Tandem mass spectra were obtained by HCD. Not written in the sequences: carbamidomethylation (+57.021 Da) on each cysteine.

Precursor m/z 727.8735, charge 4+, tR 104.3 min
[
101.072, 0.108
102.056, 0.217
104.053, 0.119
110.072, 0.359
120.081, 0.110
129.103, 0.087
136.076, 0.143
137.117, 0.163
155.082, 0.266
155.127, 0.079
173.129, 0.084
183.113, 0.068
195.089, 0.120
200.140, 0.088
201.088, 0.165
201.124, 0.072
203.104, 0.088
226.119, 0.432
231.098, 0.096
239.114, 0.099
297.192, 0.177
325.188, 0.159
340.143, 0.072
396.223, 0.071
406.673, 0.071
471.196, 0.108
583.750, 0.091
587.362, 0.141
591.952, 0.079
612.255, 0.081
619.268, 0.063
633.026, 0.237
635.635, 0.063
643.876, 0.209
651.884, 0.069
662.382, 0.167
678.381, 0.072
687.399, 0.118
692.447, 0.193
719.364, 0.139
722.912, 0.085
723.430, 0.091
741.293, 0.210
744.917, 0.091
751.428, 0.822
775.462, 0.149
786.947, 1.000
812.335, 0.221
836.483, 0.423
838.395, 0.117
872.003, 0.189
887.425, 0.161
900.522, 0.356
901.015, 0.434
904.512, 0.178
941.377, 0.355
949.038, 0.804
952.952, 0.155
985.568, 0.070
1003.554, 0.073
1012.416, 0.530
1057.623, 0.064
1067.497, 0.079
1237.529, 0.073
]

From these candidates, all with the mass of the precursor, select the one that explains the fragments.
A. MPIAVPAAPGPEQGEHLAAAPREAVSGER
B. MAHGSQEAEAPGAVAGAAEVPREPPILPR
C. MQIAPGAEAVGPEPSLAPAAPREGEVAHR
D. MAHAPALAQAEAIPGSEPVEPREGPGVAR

Choice B (MAHGSQEAEAPGAVAGAAEVPREPPILPR).

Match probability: 0.99
Explained peaks: y15^2 (786.947); y14^2 (751.428); y19^2 (949.038); b10 (1012.416); APG internal (226.119); y16^2 (836.483); immonium H (110.072); y18^2 (900.522); b9 (941.377); PG internal (155.082); y19^3 (633.026); b8 (812.335); immonium E (102.056); b7 (741.293); y6 (692.447); y17^2 (872.003); EA internal (201.088); PGAV internal (325.188); y10^2 (587.362); HG internal (195.089); immonium M (104.053); y12^2 (687.399); immonium Q (101.072); b9^2 (471.196); b12^2 (583.750); y13^2 (722.912); b6 (612.255); b13 (1237.529); b3 (340.143); PGAVA internal (396.223); b8^2 (406.673); y11^2 (651.884); y9-NH3 (1057.623); b13^2 (619.268)